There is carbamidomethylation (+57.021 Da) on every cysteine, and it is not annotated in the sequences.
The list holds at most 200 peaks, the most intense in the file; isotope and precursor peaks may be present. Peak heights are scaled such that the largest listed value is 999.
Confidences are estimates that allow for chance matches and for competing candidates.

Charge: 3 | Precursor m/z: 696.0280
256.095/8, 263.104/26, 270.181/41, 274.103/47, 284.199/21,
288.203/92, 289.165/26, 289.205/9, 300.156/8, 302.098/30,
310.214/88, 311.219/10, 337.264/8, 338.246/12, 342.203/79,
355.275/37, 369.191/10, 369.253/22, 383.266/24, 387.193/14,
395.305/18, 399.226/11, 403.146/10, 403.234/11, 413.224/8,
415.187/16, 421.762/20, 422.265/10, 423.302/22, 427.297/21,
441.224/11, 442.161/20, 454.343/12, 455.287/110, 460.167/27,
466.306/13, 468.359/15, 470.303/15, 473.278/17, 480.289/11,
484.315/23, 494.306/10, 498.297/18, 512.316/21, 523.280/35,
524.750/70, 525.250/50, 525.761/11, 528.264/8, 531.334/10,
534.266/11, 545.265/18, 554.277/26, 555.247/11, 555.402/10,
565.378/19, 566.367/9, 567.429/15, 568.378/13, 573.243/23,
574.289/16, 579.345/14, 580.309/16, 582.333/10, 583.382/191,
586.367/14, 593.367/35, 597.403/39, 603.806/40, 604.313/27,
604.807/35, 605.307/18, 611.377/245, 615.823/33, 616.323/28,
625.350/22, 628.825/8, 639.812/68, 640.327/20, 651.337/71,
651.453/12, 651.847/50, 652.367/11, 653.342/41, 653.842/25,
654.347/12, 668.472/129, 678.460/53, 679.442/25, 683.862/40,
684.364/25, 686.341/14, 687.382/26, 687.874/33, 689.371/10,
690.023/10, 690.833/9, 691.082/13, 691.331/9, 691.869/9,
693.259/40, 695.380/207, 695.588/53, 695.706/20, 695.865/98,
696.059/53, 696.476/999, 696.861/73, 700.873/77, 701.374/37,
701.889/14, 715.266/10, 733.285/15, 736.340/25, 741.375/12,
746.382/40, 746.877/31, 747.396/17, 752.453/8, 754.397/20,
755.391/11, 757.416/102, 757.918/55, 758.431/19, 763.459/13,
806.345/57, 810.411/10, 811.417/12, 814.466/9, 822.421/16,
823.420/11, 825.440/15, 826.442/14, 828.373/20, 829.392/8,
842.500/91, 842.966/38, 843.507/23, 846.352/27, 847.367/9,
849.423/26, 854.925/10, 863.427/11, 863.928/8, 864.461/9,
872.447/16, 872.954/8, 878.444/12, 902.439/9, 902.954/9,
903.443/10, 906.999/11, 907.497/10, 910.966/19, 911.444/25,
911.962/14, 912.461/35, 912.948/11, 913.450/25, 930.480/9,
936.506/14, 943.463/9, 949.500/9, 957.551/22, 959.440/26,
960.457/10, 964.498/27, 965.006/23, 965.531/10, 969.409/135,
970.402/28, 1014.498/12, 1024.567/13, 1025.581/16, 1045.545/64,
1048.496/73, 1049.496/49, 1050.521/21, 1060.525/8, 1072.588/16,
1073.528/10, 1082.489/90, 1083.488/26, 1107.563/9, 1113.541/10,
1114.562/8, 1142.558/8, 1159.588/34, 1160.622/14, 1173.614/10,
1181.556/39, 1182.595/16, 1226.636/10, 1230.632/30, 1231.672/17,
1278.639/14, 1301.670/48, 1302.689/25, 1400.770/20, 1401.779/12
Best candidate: SADEGIIVAASDDPTLKDLR
Certainty: 99%
Molecular formula: C88H148N24O34 | Calculated monoisotopic mass: 2085.0590 Da | Backbone bonds with an ion: 15 of 19 | Source protein: histidine kinase (MXAN_6866, Q1CX90) | Position in protein: 184-203 | Organism: Myxococcus xanthus | Measured neutral mass: 2085.062 Da | Order not fixed by the main ion series: S1-A2, P14-L16, L19-R20
Ions assigned:
* 256.10 = b(3)-H2O
* 274.10 = b(3)
* 284.20 = int GII
* 288.20 = y(2)
* 289.21 = y(2) 13C
* 300.16 = int EGI
* 302.10 = int DEG
* 383.27 = int GIIV
* 403.15 = b(4)
* 403.23 = y(3)
* 421.76 = y(7)++
* 422.27 = y(7)++ 13C
* 442.16 = b(5)-H2O
* 460.17 = b(5)
* 528.26 = y(9)-NH3++
* 531.33 = y(4)
* 555.25 = b(6)-H2O
* 573.24 = b(6)
* 580.31 = y(10)++
* 615.82 = y(11)++
* 616.32 = y(11)++ 13C
* 651.34 = y(12)++
* 686.34 = b(7)
* 690.02 = prec-H2O+++
* 691.87 = y(13)-H2O++
* 700.87 = y(13)++
* 701.37 = y(13)++ 13C
* 757.42 = y(14)++
* 757.92 = y(14)++ 13C
* 842.50 = y(7)
* 843.51 = y(7) 13C
* 907.00 = y(17)++
* 907.50 = y(17)++ 13C
* 957.55 = y(8)
* 964.50 = y(18)++
* 965.01 = y(18)++ 13C
* 1014.50 = b(11)
* 1142.56 = y(10)-NH3
* 1159.59 = y(10)
* 1230.63 = y(11)
* 1301.67 = y(12)
Probably co-isolated: ALYPVIMAGGSGTR, 2+, precursor 696.87. Ions: y(6) 534.27, y(8) 736.34, y(9) 849.42, y(11) 1045.55

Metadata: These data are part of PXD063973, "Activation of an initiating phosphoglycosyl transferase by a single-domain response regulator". Derived from Myxococcus xanthus DK 1622. The sample: strain: DK1622 background; material: cells. enzyme=trypsin. Fragmentation by HCD; spectra measured on Orbitrap Exploris 480.